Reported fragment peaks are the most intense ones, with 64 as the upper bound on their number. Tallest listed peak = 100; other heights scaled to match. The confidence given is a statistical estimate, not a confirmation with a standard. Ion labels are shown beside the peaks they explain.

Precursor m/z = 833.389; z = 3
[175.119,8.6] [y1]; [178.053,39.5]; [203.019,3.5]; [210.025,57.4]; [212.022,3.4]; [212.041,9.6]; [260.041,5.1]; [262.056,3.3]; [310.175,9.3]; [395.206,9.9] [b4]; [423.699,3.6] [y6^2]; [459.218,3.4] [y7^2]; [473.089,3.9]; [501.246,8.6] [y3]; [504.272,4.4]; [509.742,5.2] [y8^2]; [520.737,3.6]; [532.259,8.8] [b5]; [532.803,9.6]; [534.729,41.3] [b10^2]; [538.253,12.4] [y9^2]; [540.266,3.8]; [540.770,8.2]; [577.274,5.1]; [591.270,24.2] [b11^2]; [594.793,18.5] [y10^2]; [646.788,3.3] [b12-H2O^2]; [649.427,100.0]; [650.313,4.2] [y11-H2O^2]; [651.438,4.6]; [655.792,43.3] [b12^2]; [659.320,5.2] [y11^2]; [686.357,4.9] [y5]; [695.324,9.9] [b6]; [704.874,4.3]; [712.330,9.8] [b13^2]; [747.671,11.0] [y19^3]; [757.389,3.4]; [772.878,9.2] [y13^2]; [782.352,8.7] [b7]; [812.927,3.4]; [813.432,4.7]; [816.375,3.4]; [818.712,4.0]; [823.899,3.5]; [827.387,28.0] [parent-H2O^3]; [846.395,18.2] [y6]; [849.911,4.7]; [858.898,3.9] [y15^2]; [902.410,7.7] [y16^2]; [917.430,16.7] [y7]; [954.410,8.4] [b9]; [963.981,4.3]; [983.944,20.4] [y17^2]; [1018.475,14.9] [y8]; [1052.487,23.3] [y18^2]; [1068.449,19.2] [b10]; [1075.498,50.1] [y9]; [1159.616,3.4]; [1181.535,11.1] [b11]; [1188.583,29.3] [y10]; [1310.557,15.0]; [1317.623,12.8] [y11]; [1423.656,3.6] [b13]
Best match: TGVHHYSGN[Deamidated]NIELGTAC[Carbamidomethyl]GKYYR
Est. probability: 95%
Intensity explained: 61%; Bonds covered: 16 of 21; Protein: Large ribosomal subunit protein eL30 (RPL30, P62888)

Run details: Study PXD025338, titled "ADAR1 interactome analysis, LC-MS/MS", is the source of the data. The sample was sourced from Homo sapiens. The sample: strain: HEK-293T; material: cells. Proteolysis was carried out with trypsin. Mass spectrometer Q Exactive, fragmentation HCD.